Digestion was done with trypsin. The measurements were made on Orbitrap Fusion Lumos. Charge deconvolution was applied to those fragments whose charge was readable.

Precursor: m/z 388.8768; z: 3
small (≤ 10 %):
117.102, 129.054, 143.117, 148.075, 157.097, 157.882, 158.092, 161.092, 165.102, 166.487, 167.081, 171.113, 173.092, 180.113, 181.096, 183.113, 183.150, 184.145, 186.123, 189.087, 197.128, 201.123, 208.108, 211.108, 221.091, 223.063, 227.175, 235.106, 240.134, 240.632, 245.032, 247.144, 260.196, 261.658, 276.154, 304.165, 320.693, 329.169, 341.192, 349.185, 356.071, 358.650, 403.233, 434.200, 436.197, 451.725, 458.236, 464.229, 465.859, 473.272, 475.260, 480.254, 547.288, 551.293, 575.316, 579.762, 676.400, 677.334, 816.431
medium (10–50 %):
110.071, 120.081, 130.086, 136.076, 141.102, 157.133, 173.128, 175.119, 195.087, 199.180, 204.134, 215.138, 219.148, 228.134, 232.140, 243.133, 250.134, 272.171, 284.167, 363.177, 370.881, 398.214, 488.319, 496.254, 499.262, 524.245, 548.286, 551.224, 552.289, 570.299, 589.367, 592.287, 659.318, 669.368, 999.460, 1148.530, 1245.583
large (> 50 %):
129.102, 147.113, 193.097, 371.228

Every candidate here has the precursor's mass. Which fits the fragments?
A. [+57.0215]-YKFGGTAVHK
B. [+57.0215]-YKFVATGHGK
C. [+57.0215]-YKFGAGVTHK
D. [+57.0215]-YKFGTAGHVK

Selected: B, [+57.0215]-YKFVATGHGK. How many b and y ions match? 7 for A, 12 for B, 7 for C and 6 for D.

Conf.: good, 85%
What each peak is:
* 110.07 = immonium H
* 120.08 = immonium F
* 129.10 = y1-H2O
* 130.09 = y1-NH3
* 136.08 = immonium Y
* 147.11 = y1
* 186.12 = y2-H2O
* 193.10 = a1
* 204.13 = y2
* 221.09 = b1
* 250.13 = y5^2+
* 341.19 = y3
* 349.19 = b2
* 398.21 = y4
* 496.25 = b3
* 499.26 = y5
* 552.29 = y6-H2O
* 570.30 = y6
* 669.37 = y7
* 816.43 = y8